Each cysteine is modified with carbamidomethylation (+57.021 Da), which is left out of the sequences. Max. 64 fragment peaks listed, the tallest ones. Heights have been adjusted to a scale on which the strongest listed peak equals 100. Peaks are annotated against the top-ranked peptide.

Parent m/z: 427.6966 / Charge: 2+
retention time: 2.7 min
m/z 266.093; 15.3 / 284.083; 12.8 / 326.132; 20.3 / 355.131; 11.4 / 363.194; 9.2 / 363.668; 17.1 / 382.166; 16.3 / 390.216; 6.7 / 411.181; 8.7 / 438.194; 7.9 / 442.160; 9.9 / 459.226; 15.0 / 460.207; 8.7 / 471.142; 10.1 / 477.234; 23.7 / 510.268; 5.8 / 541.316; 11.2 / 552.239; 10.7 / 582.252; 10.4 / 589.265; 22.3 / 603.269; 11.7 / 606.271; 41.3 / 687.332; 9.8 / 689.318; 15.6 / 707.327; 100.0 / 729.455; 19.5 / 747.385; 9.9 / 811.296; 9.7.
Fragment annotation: y3 at 363.194, y4 at 477.234, y5 at 606.271, y6 at 707.327, y4-H2O at 459.226, y4-NH3 at 460.207, y6-H2O at 689.318
Proposed sequence: FTENESK
Confidence in the match: confident, 98%
Other candidates: nothing close
Mods: none | Molecular formula: C36H55N9O15 | Calculated monoisotopic mass: 853.3818 Da | Share of listed intensity explained: 45% | Protein: alpha-L-fucosidase (Fjoh_2040, A5FIA5) | Location: 258-264 | Neutral mass: 853.379 Da

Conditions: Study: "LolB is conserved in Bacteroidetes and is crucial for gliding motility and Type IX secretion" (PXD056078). Source organism: Flavobacterium johnsoniae. enzyme=trypsin. Recorded on timsTOF Pro.